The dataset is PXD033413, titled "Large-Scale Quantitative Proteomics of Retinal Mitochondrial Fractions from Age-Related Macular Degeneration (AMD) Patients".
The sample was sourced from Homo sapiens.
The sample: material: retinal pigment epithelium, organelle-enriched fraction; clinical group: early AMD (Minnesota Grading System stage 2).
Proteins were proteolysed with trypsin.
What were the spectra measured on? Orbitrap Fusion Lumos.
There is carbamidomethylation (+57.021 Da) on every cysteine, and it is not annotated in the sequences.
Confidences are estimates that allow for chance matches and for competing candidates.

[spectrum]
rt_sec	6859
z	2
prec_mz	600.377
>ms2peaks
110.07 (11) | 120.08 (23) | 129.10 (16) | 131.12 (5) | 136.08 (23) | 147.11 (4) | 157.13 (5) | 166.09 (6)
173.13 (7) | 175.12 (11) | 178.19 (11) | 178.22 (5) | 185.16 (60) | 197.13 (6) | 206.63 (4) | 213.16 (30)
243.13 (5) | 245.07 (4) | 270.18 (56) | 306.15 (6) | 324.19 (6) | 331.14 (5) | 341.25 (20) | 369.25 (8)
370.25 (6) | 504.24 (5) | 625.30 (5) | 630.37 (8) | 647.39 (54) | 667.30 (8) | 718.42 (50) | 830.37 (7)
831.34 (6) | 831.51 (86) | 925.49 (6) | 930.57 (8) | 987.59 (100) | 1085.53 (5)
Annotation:
- 987.59: y9+
- 831.51: y7+
- 185.16: a2+
- 270.18: b3+
- 647.39: y5+
- 718.42: y6+
- 213.16: b2+
- 136.08: immonium Y
- 341.25: a4+
- 175.12: y1+
- 930.57: y8+
- 369.25: b4+
- 324.19: y5++
- 370.25: y3-NH3+
Peptide matches: {"VLGVLAPYVLR": 0.99}
Mods: none | Elemental formula: C58H98N14O13 | Theoretical neutral mass: 1198.7438 Da | Bonds covered: 6 of 10 | Protein: Retinol-binding protein 3 (RBP3, P10745) | Cleavage: one end was not made by the enzyme